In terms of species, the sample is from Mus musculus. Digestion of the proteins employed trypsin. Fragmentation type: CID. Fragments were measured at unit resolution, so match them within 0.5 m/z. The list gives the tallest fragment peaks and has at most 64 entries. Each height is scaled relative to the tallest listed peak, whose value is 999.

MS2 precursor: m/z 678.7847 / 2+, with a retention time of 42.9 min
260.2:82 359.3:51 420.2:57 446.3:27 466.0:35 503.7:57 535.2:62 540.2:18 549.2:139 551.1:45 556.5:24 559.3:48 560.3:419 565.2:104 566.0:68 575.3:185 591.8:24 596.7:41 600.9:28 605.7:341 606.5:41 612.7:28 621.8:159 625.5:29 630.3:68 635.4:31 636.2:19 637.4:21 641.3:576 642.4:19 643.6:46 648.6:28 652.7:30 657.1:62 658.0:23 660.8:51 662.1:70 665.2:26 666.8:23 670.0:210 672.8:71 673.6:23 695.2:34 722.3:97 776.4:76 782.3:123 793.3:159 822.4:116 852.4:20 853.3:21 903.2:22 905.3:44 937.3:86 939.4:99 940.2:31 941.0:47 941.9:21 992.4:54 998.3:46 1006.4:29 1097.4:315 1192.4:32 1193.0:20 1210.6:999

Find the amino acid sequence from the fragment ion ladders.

Given a precursor m/z of 678.7847 and a charge of 2+, the neutral mass equals 1355.555 Da.

The y ions, taken from the C-terminus, build up from water plus a proton (19.018):
y2 260.2: +241.2 = perhaps L/I + Q (order unknown)
y3 420.2: +160.0 = C(+57.02)
y4 535.2: +115.0 = D
y5 695.2: +160.0 = C(+57.02)
y6 782.3: +87.1 = S
y8 998.3: +216.0 = perhaps D + T, or E + S (order unknown)
What remains between the final y ion and the whole peptide (MH+)? 358.3 = E with the terminal +229.16

b ladder as read from the N-terminus, with a proton (1.007) as the base:
b1 359.3: +358.3 = E with the terminal +229.16
b2 446.3: +87.0 = S
b3 575.3: +129.0 = E
b5 822.4: +247.1 = perhaps C(+57.02) + S (order unknown)
b6 937.3: +114.9 = D
b7 1097.4: +160.1 = C(+57.02)
b8 1210.6: +113.2 = L/I
The gap from the last b ion to the whole peptide (MH+, less water) is 128.0, which corresponds to Q

Spectrum assigned to [TMT6plex]-ESESC[Carbamidomethyl]DC[Carbamidomethyl]LQ (calc. 1355.554 Da). Note that the steps do not separate L from I.

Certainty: confident, 99%
Annotated peaks: 260.2 is y2, 359.3 is b1, 420.2 is y3, 446.3 is b2, 535.2 is y4, 575.3 is b3, 670.0 is prec-H2O 2+, 695.2 is y5, 782.3 is y6, 822.4 is b5, 937.3 is b6, 998.3 is y8, 1097.4 is b7, 1210.6 is b8